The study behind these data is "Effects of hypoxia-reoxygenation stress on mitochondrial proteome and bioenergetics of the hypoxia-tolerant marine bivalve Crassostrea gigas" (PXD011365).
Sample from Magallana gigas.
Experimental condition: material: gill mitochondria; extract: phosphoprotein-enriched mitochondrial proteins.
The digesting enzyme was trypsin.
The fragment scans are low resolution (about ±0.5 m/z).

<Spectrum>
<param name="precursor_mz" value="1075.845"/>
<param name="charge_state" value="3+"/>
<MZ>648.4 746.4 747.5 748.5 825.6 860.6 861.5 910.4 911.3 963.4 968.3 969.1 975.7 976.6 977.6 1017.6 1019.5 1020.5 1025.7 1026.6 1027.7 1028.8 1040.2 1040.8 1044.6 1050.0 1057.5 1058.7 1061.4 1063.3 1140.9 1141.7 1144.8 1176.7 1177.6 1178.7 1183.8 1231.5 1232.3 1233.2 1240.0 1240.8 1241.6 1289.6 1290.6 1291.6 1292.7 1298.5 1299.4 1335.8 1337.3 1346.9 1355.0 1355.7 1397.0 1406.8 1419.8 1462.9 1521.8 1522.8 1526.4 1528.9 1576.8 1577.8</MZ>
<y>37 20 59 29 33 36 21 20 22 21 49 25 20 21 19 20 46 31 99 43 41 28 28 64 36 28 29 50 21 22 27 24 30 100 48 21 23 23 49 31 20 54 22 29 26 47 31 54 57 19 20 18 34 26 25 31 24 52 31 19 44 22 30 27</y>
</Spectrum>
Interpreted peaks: 648.4: y6; 747.5: y7; 860.6: y8; 1291.6: y12; 1406.8: y13; 1521.8: y14; 825.6: y15 2+; 963.4: y17 2+; 1240.8: y22 2+; 1298.5: y23 2+; 1355.0: y24 2+; 1462.9: y26 2+; 975.7: y26 3+; 1019.5: y27 3+; 746.4: b7; 1044.6: b10; 1576.8: b14; 910.4: b16 2+; 968.3: b17 2+; 1025.7: b18 2+; 1183.8: b21 2+; 1397.0: b25 2+; 1526.4: b28 2+; 1337.3: b24-H2O 2+; 1176.7: y11 or y21 2+; 748.5: y7 iso1; 861.5: y8 iso1; 1292.7: y12 iso1; 1522.8: y14 iso1; 1577.8: b14 iso1
Best match: GLMSELDQAVQKFEKDDDVGC(cam)IVLTGSDR - 0.90
PTMs: carbamidomethylation on C21; Calculated monoisotopic mass: 3224.5329 Da; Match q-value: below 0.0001; Source protein: Enoyl-CoA hydratase, mitochondrial (A0A8W8ICD2); Observed mass: 3224.513 Da; Order taken from the database: G1-L2, S4-E5, Q8-V10, Q11-K12, F13-E14, V19-C21, L24-T25, G26-D28